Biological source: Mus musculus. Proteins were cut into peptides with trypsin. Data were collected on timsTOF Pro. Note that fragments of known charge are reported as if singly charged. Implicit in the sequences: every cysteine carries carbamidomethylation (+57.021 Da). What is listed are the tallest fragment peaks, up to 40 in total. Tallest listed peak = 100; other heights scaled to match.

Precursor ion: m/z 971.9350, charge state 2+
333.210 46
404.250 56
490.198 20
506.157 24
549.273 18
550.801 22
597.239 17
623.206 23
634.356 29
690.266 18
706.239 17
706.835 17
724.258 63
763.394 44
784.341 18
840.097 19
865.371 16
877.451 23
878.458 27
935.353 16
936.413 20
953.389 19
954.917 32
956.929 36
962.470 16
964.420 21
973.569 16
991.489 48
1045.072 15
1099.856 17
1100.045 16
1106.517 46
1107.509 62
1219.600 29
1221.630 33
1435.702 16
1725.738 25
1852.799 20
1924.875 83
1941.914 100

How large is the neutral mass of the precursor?
The calculation (m/z − 1.00728) × 2 returns 1941.855 Da.

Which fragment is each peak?
mz,ion
333.210,y3 +SVK
404.250,y4 +A
634.356,y6 +MV
763.394,y7 +E
877.451,y8 +N
991.489,y9 +N
1106.517,y10 +D
1219.600,y11 +L
1435.702,y13 +DT
936.413,y16++ +FEC
623.206,b5
724.258,b6 +T
706.239,b6-H2O
490.198,int CDTL
506.157,int ECDT

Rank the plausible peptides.
AFECDTLDNNEMVASVK
How sure: 0.99

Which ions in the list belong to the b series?
b5 and b6.